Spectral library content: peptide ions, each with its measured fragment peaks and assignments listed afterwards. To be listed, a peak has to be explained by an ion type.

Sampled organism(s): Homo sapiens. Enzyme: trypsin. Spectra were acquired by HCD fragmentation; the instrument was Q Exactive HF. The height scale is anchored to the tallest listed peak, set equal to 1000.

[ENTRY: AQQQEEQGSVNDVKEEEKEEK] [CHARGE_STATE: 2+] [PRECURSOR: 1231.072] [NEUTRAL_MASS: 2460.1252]
M/Z	Relative intensity	annotation
200.103	112	b2
257.124	136	internal QQ
328.163	119	b3
405.198	110	y3
456.219	110	b4
533.293	194	y4
585.262	140	b5
662.336	124	y5
714.309	145	b6
791.375	207	y6
842.359	140	b7
920.426	289	y7
1048.515	349	y8
1058.980	134	y18-NH3^2
1067.474	151	y18^2
1093.497	160	b19^2
1122.508	115	y19-H2O^2
1123.017	238	y19-NH3^2
1147.582	460	y9
1158.025	185	b20^2
1222.077	395	precursor-H2O^2
1222.565	1000	precursor-NH3^2
1262.622	162	y10
1314.554	165	b12
1376.656	273	y11
1475.706	116	y12
1562.765	140	y13
1619.785	414	y14
1730.815	184	y15-NH3
1747.853	125	y15
1799.809	133	b16
1876.907	188	y16
Estimated confidence: 99%

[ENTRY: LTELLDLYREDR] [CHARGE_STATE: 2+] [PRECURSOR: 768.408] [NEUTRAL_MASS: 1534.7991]
M/Z	Relative intensity	annotation
136.076	262	Imm-Y
175.119	1000	y1
187.144	123	a2
197.129	209	b2-H2O
215.139	206	b2
290.146	445	y2
326.171	271	b3-H2O
344.184	263	b3
426.222	703	y6^2
457.266	110	b4
596.823	206	y9^2
711.864	120	y11^2
721.323	132	y5-NH3
759.403	331	precursor-H2O^2
833.427	93	y6-H2O
834.414	143	y6-NH3
851.438	146	y6
949.440	314	y7-NH3
1062.525	232	y8-NH3
1175.603	116	y9-NH3
1218.672	100	a10
1246.676	225	b10
1361.696	436	b11
Estimated confidence: 99%

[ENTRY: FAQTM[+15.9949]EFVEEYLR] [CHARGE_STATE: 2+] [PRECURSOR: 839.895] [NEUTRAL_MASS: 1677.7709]
M/Z	Relative intensity	annotation
120.081	1000	Imm-F
136.076	425	Imm-Y
175.119	543	y1
191.118	413	a2
219.113	393	b2
288.202	170	y2
347.173	289	b3
451.270	339	y3
580.309	448	y4
709.353	877	y5
721.833	380	y11-H2O^2
808.421	845	y6
955.492	860	y7
1084.534	855	y8
1167.569	477	y9-CH4SO
1231.572	354	y9
1268.618	752	y10-CH4SO
1332.618	503	y10
Estimated confidence: 99%

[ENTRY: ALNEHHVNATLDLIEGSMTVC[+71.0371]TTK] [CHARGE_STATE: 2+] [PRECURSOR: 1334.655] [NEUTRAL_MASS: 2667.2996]
M/Z	Relative intensity	annotation
523.256	1000	y4
537.281	257	a5
565.275	498	b5
622.323	303	y5
658.326	200	b12^2
723.374	343	y6
801.401	771	b7
854.410	212	y7
915.439	337	b8
986.478	389	b9
998.465	657	y9
1014.999	222	b19-H2O^2
1121.058	209	y20^2
1127.511	545	y10
1200.615	211	b11
1240.591	271	y11
1315.643	588	b12
1325.661	442	precursor-H2O^2
1326.150	969	precursor-NH3^2
1353.677	460	y12
1428.735	318	b13
1468.704	245	y13
1541.817	439	b14
1581.800	238	y14
1670.857	343	b15
1682.842	286	y15
1753.885	215	y16
1867.932	651	y17
1966.997	358	y18
2104.050	400	y19
Estimated confidence: 99%

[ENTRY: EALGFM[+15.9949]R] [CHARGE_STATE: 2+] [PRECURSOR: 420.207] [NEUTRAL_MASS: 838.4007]
M/Z	Relative intensity	annotation
86.097	401	Imm-L/I
102.056	34	a1
120.081	1000	Imm-F
158.092	47	y1-NH3
173.093	41	a2
175.119	267	y1
183.077	29	b2-H2O
201.087	28	b2
462.248	111	y4-CH4SO
526.245	120	y4
575.329	38	y5-CH4SO
Estimated confidence: 95%